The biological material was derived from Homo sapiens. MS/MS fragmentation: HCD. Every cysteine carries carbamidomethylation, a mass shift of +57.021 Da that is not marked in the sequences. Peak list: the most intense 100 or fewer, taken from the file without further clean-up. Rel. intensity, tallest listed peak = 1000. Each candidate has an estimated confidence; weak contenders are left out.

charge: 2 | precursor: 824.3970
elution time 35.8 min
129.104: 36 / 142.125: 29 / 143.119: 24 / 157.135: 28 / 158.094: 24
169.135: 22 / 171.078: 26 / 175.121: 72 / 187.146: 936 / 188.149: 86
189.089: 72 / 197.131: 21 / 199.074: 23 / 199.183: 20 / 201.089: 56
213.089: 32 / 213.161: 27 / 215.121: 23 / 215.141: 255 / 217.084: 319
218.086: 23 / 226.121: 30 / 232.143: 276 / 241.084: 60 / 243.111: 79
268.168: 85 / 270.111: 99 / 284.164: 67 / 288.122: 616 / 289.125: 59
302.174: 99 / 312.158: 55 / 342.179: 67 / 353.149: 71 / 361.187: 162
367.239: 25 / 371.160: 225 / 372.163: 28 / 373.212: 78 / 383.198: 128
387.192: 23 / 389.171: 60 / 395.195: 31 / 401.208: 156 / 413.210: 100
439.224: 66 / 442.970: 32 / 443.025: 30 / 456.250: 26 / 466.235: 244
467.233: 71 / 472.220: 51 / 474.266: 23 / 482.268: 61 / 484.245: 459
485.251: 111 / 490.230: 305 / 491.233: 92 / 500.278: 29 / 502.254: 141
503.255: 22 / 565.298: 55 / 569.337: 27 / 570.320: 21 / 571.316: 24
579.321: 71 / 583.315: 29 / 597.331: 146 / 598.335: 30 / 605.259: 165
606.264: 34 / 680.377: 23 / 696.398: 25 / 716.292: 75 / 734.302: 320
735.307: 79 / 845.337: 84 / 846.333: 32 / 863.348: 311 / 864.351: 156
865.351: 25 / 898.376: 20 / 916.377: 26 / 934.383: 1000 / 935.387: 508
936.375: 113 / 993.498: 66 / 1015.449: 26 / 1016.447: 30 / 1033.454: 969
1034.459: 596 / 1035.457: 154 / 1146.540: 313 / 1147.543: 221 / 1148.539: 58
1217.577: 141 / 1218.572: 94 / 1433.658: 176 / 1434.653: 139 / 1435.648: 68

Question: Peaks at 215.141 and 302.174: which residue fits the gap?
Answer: The peaks are 87.033 apart, matching serine (S) with residue mass 87.032.

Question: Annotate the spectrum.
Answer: [(175.121, "y1"), (232.143, "y2"), (361.187, "y3"), (490.230, "y4"), (605.259, "y5"), (734.302, "y6"), (863.348, "y7"), (934.383, "y8"), (1033.454, "y9"), (1146.540, "y10"), (1217.577, "y11"), (1433.658, "y13"), (215.141, "b2"), (302.174, "b3"), (502.254, "b5"), (158.094, "y1-NH3"), (472.220, "y4-H2O"), (716.292, "y6-H2O"), (845.337, "y7-H2O"), (916.377, "y8-H2O"), (1015.449, "y9-H2O"), (197.131, "b2-H2O"), (284.164, "b3-H2O"), (413.210, "b4-H2O"), (484.245, "b5-H2O"), (597.331, "b6-H2O"), (696.398, "b7-H2O"), (187.146, "a2"), (189.089, "int(SE-CO)"), (199.074, "int(SE-H2O)"), (201.089, "int(EA)"), (213.161, "int(IV)"), (217.084, "int(SE)"), (270.111, "int(SEA-H2O)"), (288.122, "int(SEA)"), (401.208, "int(ISEA)"), (188.149, "a2 isotope"), (218.086, "int(SE) isotope"), (289.125, "int(SEA) isotope"), (485.251, "b5-H2O isotope"), (491.233, "y4 isotope"), (503.255, "b5 isotope"), (598.335, "b6-H2O isotope"), (606.264, "y5 isotope"), (735.307, "y6 isotope"), (846.333, "y7-H2O isotope"), (864.351, "y7 isotope"), (865.351, "y7 2nd isotope"), (935.387, "y8 isotope"), (1016.447, "y9-H2O isotope"), (1034.459, "y9 isotope"), (1035.457, "y9 2nd isotope"), (1147.543, "y10 isotope"), (1148.539, "y10 2nd isotope"), (1218.572, "y11 isotope"), (1434.653, "y13 isotope"), (1435.648, "y13 2nd isotope")]

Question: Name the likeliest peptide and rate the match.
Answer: TISEAIVAEEDEEGR (very strong)

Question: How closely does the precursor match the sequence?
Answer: Taking 824.3890 as the calculated m/z, the error equals +9.7 ppm.

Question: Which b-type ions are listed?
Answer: b2, b3 and b5.

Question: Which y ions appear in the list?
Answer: y1, y2, y3, y4, y5, y6, y7, y8, y9, y10, y11 and y13.

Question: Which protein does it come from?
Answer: Zinc finger protein 830 (ZNF830, Q96NB3), residues 286 to 300.